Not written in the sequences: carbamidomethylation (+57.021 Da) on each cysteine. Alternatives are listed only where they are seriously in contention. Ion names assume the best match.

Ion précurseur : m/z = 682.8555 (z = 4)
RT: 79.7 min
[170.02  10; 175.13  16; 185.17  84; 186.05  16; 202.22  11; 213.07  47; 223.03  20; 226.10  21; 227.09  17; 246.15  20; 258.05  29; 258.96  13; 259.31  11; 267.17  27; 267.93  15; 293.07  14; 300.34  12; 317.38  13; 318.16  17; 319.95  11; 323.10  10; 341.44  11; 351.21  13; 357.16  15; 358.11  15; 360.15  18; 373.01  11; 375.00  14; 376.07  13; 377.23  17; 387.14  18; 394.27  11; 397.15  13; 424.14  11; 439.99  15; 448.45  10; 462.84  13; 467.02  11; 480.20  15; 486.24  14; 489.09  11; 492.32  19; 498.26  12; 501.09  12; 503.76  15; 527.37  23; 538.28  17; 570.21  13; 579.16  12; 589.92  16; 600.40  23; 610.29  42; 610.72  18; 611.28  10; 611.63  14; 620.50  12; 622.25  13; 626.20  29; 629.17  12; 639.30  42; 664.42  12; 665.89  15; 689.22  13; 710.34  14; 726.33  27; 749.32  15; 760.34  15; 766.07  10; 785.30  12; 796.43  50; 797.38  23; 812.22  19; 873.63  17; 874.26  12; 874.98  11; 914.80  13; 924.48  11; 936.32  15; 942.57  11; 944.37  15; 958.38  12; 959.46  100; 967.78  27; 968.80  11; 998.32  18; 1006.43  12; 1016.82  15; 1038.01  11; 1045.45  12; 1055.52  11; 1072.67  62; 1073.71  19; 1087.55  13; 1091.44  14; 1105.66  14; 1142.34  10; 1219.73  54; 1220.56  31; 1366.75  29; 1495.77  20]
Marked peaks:
mz,ion
175.13,y1
185.17,a2
213.07,b2
360.15,y3
489.09,y4
610.29,y10^2+
626.20,y5
796.43,y7
797.38,y7 isotope
873.63,y14^2+
959.46,y8
967.78,y16^2+
1055.52,y9-NH3
1072.67,y9
1073.71,y9 isotope
1219.73,y10
1220.56,y10 isotope
1366.75,y11
1495.77,y12
Ranking:
1. VLVSGLEPSTSYEFFLYGLHEGKR 0.99
PTMs: none
Calculated mass: 2727.3908 Da
Precursor error: +0.8 ppm
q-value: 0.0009
Order taken from the database: V1-L2, V3-P8, S9-T10, S11-Y12, G18-L19, G22-K23

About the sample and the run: Protein digestion was performed with trypsin. Frag. method: HCD. Expect fragment mass errors of up to 0.5 m/z.